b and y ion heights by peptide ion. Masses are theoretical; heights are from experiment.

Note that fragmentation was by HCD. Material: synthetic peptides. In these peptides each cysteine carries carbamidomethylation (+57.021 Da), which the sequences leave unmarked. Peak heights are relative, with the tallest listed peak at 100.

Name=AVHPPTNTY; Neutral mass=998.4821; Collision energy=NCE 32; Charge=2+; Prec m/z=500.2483
171.113 : 6.0 "b2" / 182.081 : 100.0 "y1"
283.129 : 35.0 "y2" / 302.166 : 2.0 "b6++"
308.172 : 66.0 "b3" / 359.188 : 3.0 "b7++"
405.224 : 12.0 "b4" / 409.711 : 5.0 "b8++"
502.277 : 4.0 "b5" / 603.325 : 22.0 "b6"
692.325 : 10.0 "y6" / 717.368 : 57.0 "b7"
818.416 : 19.0 "b8"
//

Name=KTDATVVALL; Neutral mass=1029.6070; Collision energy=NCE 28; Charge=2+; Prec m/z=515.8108
132.102 : 27.0 "y1" / 245.186 : 28.0 "y2"
316.223 : 3.0 "y3" / 358.203 : 25.0 "b7++"
393.721 : 31.0 "b8++" / 416.214 : 1.0 "b4"
450.263 : 2.0 "b9++" / 517.262 : 2.0 "b5"
616.330 : 19.0 "b6" / 715.398 : 36.0 "b7"
786.436 : 100.0 "b8" / 801.472 : 2.0 "y8"
899.520 : 33.0 "b9"
//

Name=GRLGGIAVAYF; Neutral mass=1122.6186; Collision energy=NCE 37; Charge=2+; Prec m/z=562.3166
166.086 : 34.0 "y1" / 214.130 : 3.0 "b2"
313.193 : 5.0 "b7++" / 329.150 : 28.0 "y2"
362.727 : 2.0 "b8++" / 398.245 : 1.0 "b9++"
441.257 : 2.0 "b5" / 554.341 : 11.0 "b6"
625.378 : 84.0 "b7" / 724.446 : 69.0 "b8"
795.484 : 100.0 "b9" / 958.547 : 10.0 "b10"
//

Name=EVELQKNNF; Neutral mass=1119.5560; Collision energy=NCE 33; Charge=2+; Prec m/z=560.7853
166.086 : 52.0 "y1" / 229.118 : 66.0 "b2"
280.129 : 11.0 "y2" / 358.161 : 50.0 "b3"
382.208 : 5.0 "y6++" / 394.172 : 9.0 "y3"
471.245 : 7.0 "b4" / 478.246 : 3.0 "b8++"
496.264 : 3.0 "y8++" / 522.267 : 100.0 "y4"
650.326 : 56.0 "y5" / 763.410 : 44.0 "y6"
892.452 : 55.0 "y7" / 955.484 : 7.0 "b8"
991.521 : 5.0 "y8"
//

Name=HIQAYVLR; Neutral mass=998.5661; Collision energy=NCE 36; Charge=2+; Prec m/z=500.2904
175.119 : 24.0 "y1" / 251.150 : 31.0 "b2"
288.203 : 5.0 "y2" / 379.209 : 2.0 "b3"
387.271 : 4.0 "y3" / 450.246 : 3.0 "b4"
550.335 : 8.0 "y4" / 613.309 : 3.0 "b5"
621.372 : 24.0 "y5" / 712.378 : 2.0 "b6"
749.430 : 100.0 "y6" / 862.515 : 50.0 "y7"
//

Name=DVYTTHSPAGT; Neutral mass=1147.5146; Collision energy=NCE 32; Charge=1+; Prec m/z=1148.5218
215.103 : 13.0 "b2" / 345.177 : 33.0 "y4"
378.166 : 15.0 "b3" / 432.209 : 23.0 "y5"
479.214 : 10.0 "b4" / 569.268 : 24.0 "y6"
670.315 : 14.0 "y7" / 717.320 : 46.0 "b6"
804.352 : 100.0 "b7" / 934.427 : 5.0 "y9"
972.442 : 8.0 "b9" / 1029.464 : 8.0 "b10"
//

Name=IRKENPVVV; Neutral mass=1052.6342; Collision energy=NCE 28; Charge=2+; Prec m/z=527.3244
217.155 : 13.0 "y2" / 369.716 : 9.0 "b6++"
413.276 : 2.0 "y4" / 419.251 : 100.0 "b7++"
468.785 : 61.0 "b8++" / 527.330 : 100.0 "b4"
641.373 : 13.0 "b5" / 837.494 : 18.0 "b7"
936.562 : 3.0 "b8"
//